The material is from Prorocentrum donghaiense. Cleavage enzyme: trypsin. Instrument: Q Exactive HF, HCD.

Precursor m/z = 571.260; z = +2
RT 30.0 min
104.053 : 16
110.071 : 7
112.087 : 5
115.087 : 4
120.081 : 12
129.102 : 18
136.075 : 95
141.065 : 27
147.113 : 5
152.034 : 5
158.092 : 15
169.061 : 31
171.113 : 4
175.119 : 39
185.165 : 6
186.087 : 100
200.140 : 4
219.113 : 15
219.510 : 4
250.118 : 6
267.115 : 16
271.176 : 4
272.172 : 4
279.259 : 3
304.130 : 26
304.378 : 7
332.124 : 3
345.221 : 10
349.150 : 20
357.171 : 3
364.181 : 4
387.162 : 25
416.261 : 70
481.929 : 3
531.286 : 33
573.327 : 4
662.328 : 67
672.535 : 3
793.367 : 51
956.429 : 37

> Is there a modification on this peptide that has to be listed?
Negative.

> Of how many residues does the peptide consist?
10 residues in total.

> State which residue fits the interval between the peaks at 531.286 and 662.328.
It works out to 131.042, which fits methionine (M) (residue mass 131.040).

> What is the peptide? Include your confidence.
* ANYMMDAGLR (confidence 0.99)

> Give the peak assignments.
  175.12 y1
  345.22 y3
  416.26 y4
  531.29 y5
  662.33 y6
  793.37 y7
  956.43 y8
  186.09 b2
  349.15 b3
  271.18 y2-NH3
  169.06 b2-NH3
  332.12 b3-NH3
  158.09 a2
  171.11 int(GL)
  104.05 Imm-M
  112.09 Imm-R-NH3
  136.08 Imm-Y

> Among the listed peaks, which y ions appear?
y1, y3, y4, y5, y6, y7 and y8.

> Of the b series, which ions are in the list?
b2 and b3.

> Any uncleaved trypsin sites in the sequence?
Count: 0.

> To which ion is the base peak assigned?
The signal at m/z 186.087 is annotated b2: the first 2 residues (AN), charge 1+.